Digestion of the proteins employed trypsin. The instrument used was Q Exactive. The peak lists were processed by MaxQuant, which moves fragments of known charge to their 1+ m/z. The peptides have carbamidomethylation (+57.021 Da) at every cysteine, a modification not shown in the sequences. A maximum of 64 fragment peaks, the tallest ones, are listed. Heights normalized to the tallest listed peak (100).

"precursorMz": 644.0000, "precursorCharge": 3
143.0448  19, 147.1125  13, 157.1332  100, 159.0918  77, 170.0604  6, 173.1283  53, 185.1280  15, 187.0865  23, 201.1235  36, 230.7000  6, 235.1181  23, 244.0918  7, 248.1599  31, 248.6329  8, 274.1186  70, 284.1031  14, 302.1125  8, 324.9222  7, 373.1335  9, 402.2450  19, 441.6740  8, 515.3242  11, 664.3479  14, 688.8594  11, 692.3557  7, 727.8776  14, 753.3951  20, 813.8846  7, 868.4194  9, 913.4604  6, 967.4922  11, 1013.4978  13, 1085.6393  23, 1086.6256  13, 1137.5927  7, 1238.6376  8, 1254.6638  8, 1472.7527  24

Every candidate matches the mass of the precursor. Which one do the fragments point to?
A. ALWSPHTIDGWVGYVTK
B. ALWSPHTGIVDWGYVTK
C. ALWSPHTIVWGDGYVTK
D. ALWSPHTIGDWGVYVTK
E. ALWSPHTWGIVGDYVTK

Candidate B. Tally of matched b and y ions: 7 for A, 10 for B, 7 for C, 8 for D and 7 for E.

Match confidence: firm, 99%
Explained peaks: y1 at 147.11; a2 at 157.13; W immonium at 159.09; int(VT-28) at 173.13; b2 at 185.13; int(VT) at 201.12; int(PH) at 235.12; y2 at 248.16; int(WS) at 274.12; int(DW) at 302.11; b6 at 692.36; y13-18^2 at 727.88; y6 at 753.40; y7 at 868.42; y8 at 967.49; y10 at 1137.59; y11 at 1238.64; y13 at 1472.75